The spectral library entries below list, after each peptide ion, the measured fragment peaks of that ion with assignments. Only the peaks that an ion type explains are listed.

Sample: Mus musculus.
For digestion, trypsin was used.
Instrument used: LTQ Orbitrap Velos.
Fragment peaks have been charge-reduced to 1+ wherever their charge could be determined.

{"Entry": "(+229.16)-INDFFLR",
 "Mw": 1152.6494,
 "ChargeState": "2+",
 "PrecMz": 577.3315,
 "data": {"112.087": [7, "immonium R-NH3"], "120.081": [99, "immonium F"], "158.093": [13, "y1-NH3"], "175.119": [87, "y1"], "230.078": [7, "ND internal"], "230.170": [60, "tag ion"], "271.177": [22, "y2-NH3"], "288.204": [9, "y2"], "295.145": [5, "FF internal"], "315.259": [15, "a1"], "343.252": [13, "b1"], "377.145": [15, "NDF internal"], "418.242": [8, "y3-NH3"], "435.276": [4, "y3"], "457.296": [12, "b2"], "524.217": [4, "NDFF internal"], "572.326": [100, "b3"], "582.340": [65, "y4"], "691.395": [9, "a4"], "697.364": [8, "y5"], "719.393": [53, "b4"], "794.392": [5, "y6-NH3"], "811.416": [19, "y6"], "838.465": [19, "a5"], "866.461": [19, "b5"]}}
Conf.: secure

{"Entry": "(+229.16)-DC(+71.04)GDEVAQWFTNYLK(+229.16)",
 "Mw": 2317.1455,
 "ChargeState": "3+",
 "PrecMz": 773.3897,
 "data": {"101.071": [14, "immonium Q"], "120.081": [28, "immonium F"], "136.073": [5, "immonium Y"], "159.092": [96, "immonium W"], "230.170": [14, "tag ion"], "376.276": [55, "y1"], "489.360": [66, "y2"], "576.269": [8, "b3"], "652.428": [35, "y3"], "691.290": [13, "b4"], "766.470": [22, "y4"], "820.334": [76, "b5"], "867.514": [64, "y5"], "919.404": [56, "b6"], "990.442": [50, "b7"], "997.560": [9, "y6-NH3"], "1014.590": [36, "y6"], "1090.498": [10, "a8"], "1118.500": [100, "b8"], "1200.675": [8, "y7"], "1304.569": [14, "b9"]}}
Conf.: secure

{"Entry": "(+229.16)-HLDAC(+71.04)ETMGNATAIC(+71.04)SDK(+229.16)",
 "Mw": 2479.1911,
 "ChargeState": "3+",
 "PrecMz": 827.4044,
 "data": {"173.091": [4, "AT internal"], "230.171": [7, "tag ion"], "367.231": [3, "b1"], "376.277": [21, "y1"], "376.694": [9, "y4++"], "420.714": [4, "b5++"], "433.232": [4, "y5++"], "480.316": [2, "b2"], "485.239": [13, "b6++"], "491.303": [12, "y2"], "578.336": [44, "y3"], "592.285": [3, "b8-H2O++"], "595.345": [7, "b3"], "601.276": [4, "b8++"], "620.795": [3, "b9-H2O++"], "666.379": [11, "b4"], "713.323": [3, "b11-H2O++"], "752.381": [100, "y4"], "812.428": [6, "a5"], "840.431": [6, "b5"], "865.468": [44, "y5"], "936.504": [33, "y6"], "969.467": [22, "b6"], "1037.554": [30, "y7"], "1052.503": [24, "b7-H2O"], "1070.517": [47, "b7"], "1108.595": [6, "y8"], "1201.556": [12, "b8"], "1258.571": [21, "b9"], "1279.662": [10, "y10"], "1372.623": [22, "b10"], "1410.707": [2, "y11"], "1443.655": [28, "b11"], "1526.691": [18, "b12-H2O"], "1597.740": [6, "b13-H2O"]}}
Conf.: secure

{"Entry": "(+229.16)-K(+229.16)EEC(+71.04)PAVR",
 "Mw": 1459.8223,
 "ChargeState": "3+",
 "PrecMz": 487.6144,
 "data": {"158.093": [2, "y1-NH3"], "175.119": [8, "y1"], "230.170": [3, "tag ion"], "358.740": [1, "b2++"], "442.278": [1, "y4"], "845.519": [2, "b3"], "874.416": [1, "y7"], "991.564": [1, "a4"], "1019.562": [5, "b4"], "1159.659": [2, "a6"], "1187.652": [9, "b6"], "1286.720": [3, "b7"], "1460.832": [100, "p"]}}
Conf.: secure

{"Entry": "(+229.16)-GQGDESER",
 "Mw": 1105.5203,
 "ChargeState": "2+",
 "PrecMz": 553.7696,
 "data": {"101.071": [2, "immonium Q"], "102.055": [24, "immonium E"], "112.087": [11, "immonium R-NH3"], "157.110": [2, "y1-H2O"], "158.093": [19, "y1-NH3"], "175.119": [83, "y1"], "230.171": [28, "tag ion"], "259.198": [4, "a1"], "287.136": [7, "y2-NH3"], "287.193": [12, "b1"], "302.102": [3, "GDE internal"], "304.162": [7, "y2"], "374.168": [6, "y3-NH3"], "387.255": [5, "a2"], "415.251": [11, "b2"], "455.251": [2, "b3-NH3"], "472.272": [7, "b3"], "502.228": [6, "y4-H2O"], "520.238": [54, "y4"], "544.766": [6, "p-H2O++"], "587.300": [70, "b4"], "618.235": [3, "y5-NH3"], "635.260": [2, "y5"], "688.350": [13, "a5"], "692.289": [8, "y6"], "716.344": [34, "b5"], "820.344": [5, "y7"], "1106.533": [100, "p"]}}
Conf.: secure